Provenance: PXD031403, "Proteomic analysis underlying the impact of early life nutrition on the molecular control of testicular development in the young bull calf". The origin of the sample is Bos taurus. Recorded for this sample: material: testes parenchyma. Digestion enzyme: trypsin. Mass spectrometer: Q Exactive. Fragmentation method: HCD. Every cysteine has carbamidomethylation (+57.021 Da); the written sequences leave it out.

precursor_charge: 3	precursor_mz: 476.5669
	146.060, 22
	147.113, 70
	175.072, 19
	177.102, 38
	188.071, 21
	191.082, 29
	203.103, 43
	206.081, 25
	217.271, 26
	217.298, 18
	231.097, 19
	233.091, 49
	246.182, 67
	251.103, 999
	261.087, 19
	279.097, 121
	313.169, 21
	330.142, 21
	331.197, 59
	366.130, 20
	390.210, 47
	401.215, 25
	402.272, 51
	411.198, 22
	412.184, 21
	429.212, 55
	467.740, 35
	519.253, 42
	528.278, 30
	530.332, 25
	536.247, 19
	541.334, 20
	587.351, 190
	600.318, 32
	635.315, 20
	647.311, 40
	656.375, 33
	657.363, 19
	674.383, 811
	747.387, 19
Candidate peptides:
1. DSLHTVQQETNR, fairly confident, 90%
PTMs: none | Formula: C57H94N20O23 | Calculated mass: 1426.6801 Da | Explained intensity: 7% | Backbone bonds with an ion: 3 of 11 | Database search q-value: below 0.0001 | Protein: t-SNARE domain containing 1 (TSNARE1, A0A3Q1MIK3) | Taxon: Bos taurus | Order not fixed by the main ion series: D1-Q7, T10-R12
Interpreted peaks:
	146.060, 22 (none)
	147.113, 70 (none)
	175.072, 19 (a2)
	177.102, 38 (none)
	188.071, 21 (none)
	191.082, 29 (none)
	203.103, 43 (none)
	206.081, 25 (none)
	217.271, 26 (none)
	217.298, 18 (none)
	231.097, 19 (none)
	233.091, 49 (none)
	246.182, 67 (none)
	251.103, 999 (none)
	261.087, 19 (none)
	279.097, 121 (none)
	313.169, 21 (none)
	330.142, 21 (none)
	331.197, 59 (none)
	366.130, 20 (none)
	390.210, 47 (y3)
	401.215, 25 (none)
	402.272, 51 (none)
	411.198, 22 (none)
	412.184, 21 (none)
	429.212, 55 (y7-NH3++)
	467.740, 35 (none)
	519.253, 42 (y4)
	528.278, 30 (none)
	530.332, 25 (none)
	536.247, 19 (b5-H2O)
	541.334, 20 (none)
	587.351, 190 (none)
	600.318, 32 (none)
	635.315, 20 (b6-H2O)
	647.311, 40 (y5)
	656.375, 33 (none)
	657.363, 19 (none)
	674.383, 811 (none)
	747.387, 19 (none)
Probable co-eluting peptide: DYSGQGVVK [z=2] - 147.113 = y1, 246.182 = y2, 279.097 = b2, 366.130 = b3, 402.272 = y4, 530.332 = y5, 587.351 = y6, 674.383 = y7